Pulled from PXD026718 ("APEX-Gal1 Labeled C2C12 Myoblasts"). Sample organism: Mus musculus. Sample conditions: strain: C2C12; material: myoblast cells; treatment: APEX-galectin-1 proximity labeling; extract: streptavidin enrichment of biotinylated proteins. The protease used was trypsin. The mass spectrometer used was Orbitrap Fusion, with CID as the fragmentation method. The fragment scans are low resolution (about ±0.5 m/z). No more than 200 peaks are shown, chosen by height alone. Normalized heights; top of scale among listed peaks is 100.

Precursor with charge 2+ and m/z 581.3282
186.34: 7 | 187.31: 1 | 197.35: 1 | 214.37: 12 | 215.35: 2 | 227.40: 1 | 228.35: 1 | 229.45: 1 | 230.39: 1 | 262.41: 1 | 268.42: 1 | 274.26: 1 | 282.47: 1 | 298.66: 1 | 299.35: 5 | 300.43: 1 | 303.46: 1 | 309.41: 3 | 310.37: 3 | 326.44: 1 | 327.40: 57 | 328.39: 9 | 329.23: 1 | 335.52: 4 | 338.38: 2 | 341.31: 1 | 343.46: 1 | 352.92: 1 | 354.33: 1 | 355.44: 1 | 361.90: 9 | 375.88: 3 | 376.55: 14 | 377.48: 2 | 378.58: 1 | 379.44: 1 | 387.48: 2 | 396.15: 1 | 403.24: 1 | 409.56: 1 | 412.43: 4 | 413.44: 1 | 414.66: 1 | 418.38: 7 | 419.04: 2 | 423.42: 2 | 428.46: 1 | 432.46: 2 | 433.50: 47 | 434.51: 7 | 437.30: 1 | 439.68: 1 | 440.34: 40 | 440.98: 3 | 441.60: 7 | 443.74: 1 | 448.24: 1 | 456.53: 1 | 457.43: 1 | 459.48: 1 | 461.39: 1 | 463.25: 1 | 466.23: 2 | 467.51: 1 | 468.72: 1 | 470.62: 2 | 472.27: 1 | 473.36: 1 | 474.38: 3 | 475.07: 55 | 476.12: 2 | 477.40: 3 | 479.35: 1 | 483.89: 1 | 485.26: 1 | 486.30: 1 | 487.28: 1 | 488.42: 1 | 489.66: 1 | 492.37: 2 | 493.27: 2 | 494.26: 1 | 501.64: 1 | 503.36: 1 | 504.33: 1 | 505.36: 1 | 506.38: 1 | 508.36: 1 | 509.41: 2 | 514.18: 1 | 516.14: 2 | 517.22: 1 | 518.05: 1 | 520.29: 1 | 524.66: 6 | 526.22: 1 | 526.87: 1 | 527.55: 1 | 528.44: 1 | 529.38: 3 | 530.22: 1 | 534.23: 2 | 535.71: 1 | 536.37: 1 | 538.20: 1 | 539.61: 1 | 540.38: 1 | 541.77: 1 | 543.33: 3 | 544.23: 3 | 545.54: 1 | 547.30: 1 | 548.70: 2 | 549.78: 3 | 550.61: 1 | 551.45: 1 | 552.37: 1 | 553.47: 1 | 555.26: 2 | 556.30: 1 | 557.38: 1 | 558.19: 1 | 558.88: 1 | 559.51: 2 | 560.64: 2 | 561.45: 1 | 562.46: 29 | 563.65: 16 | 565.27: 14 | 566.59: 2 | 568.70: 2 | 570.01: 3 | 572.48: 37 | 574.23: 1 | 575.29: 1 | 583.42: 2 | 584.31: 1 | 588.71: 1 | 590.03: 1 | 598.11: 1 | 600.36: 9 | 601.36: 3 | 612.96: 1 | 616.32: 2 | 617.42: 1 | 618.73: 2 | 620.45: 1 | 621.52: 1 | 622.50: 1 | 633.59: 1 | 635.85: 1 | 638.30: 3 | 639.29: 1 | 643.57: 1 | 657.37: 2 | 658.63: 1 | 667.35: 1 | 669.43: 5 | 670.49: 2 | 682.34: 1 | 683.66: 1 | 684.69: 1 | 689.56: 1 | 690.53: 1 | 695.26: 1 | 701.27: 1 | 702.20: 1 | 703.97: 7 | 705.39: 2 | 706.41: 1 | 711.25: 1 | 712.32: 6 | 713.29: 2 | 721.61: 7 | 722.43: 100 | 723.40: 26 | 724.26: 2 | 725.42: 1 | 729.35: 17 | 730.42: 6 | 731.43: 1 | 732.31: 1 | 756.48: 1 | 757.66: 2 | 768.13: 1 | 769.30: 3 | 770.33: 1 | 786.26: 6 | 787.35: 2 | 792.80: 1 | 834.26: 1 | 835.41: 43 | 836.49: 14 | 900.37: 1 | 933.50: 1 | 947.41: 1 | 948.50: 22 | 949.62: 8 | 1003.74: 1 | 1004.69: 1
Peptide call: NVLIC[Carbamidomethyl]EGK[TMT6plex] 0.99
Mods: carbamidomethylation on C5 and a TMT 6/10/11-plex tag on K8 | Monoisotopic mass: 1160.6426 Da | Precursor mass error: -0.7 ppm | Intensity explained: 67% | Bonds covered: 6 of 7 | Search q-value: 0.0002 | Source protein: Platelet-derived growth factor receptor beta (Pdgfrb, P05622) | Protein's organism: Mus musculus | Neutral mass: 1160.642 Da | Order taken from the database: N1-V2
Explained peaks: {"214.37": "b2", "299.35": "a3", "327.40": "b3", "361.90": "y4(2+)", "376.55": "y1", "377.48": "y1 iso1", "433.50": "y2", "434.51": "y2 iso1", "440.34": "b4", "475.07": "y6(2+)", "562.46": "y3", "572.48": "precursor-18(2+)", "583.42": "b5-17", "584.31": "b5-17 iso1", "600.36": "b5", "601.36": "b5 iso1", "705.39": "y4-17", "706.41": "y4-17 iso1", "712.32": "b6-17", "713.29": "b6-17 iso1", "722.43": "y4", "723.40": "y4 iso1", "729.35": "b6", "730.42": "b6 iso1", "835.41": "y5", "836.49": "y5 iso1", "948.50": "y6", "949.62": "y6 iso1"}